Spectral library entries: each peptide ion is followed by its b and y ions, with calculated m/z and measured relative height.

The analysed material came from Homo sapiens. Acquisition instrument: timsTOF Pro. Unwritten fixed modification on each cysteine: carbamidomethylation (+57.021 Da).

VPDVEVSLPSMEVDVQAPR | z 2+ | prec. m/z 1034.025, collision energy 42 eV
540.266:10000 = b5, 570.336:9463 = y5, 639.335:2473 = b6, 685.363:6343 = y6, 726.367:6343 = b7, 839.451:6343 = b8, 913.474:6021 = y8, 1228.599:8604 = y11

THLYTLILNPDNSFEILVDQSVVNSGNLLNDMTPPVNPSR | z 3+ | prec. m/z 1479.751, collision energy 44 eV
262.151:10000 = y2, 352.198:4172 = b3, 359.204:4041 = y3, 473.247:6426 = y4, 616.309:10000 = b5, 669.368:6226 = y6, 729.393:5229 = b6, 766.421:7812 = y7
856.425:1324 = y16++, 867.468:1390 = y8, 955.561:3445 = b8, 962.981:5298 = y18++, 1069.604:596 = b9, 1120.060:5498 = y21++, 1177.574:8740 = y22++, 1453.747:3113 = y13

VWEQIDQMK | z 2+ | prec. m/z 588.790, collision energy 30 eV
286.155:6948 = b2, 406.212:7446 = y3, 415.198:4893 = b3, 521.239:9502 = y4, 543.256:3049 = b4, 634.323:6030 = y5, 762.381:6455 = y6, 771.367:4893 = b6
891.424:10000 = y7, 1030.466:2198 = b8, 1077.503:3049 = y8

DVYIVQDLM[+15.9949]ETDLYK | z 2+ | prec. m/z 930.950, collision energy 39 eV
215.103:5376 = b2, 310.176:4985 = y2, 378.166:6519 = b3, 423.260:3333 = y3, 491.250:10000 = b4, 538.287:1592 = y4, 590.318:3755 = b5, 639.335:2222 = y5
718.377:2732 = b6, 768.377:1982 = y6, 833.404:871 = b7, 915.413:2133 = y7, 946.488:1021 = b8, 1028.497:1771 = y8, 1093.523:1321 = b9, 1143.524:1532 = y9
1222.566:1261 = b10, 1271.582:1141 = y10, 1323.614:2072 = b11, 1370.651:1442 = y11

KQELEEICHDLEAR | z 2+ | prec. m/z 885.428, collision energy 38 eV
246.156:4263 = y2, 257.161:5791 = b2, 375.199:6450 = y3, 386.203:4207 = b3, 488.283:5464 = y4, 499.287:4316 = b4, 603.310:4700 = y5, 628.330:7378 = b5
740.369:5190 = y6, 757.373:10000 = b6, 870.457:2842 = b7, 900.399:3059 = y7, 1013.483:4263 = y8, 1030.487:2131 = b8, 1142.526:3115 = y9, 1271.568:2622 = y10
1282.573:2131 = b10, 1384.653:1748 = y11, 1513.695:3115 = y12, 1524.700:1694 = b12

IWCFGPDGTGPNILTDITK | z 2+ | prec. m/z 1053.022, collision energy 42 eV
248.160:2822 = y2, 300.171:3984 = b2, 361.245:4202 = y3, 460.201:10000 = b3, 476.271:2168 = y4, 577.319:7031 = y5, 607.270:5674 = b4, 664.291:6338 = b5
690.403:6782 = y6, 761.344:405 = b6, 803.487:1287 = y7, 876.371:3071 = b7, 917.530:996 = y8, 933.392:1100 = b8, 1014.583:3538 = y9, 1034.440:4119 = b9
1071.604:5073 = y10, 1091.462:2686 = b10, 1172.652:1639 = y11, 1188.514:104 = b11, 1229.674:3081 = y12, 1302.557:114 = b12, 1344.701:239 = y13, 1415.641:571 = b13
1441.753:3445 = y14, 1498.775:1462 = y15, 1528.725:446 = b14, 1629.773:311 = b15, 1645.843:498 = y16

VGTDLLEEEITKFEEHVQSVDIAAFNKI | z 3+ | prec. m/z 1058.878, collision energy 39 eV
374.240:7476 = y3, 592.345:4685 = y5, 986.468:4595 = b9, 1049.521:8647 = b18++, 1093.037:4956 = b19++, 1095.084:10000 = y19++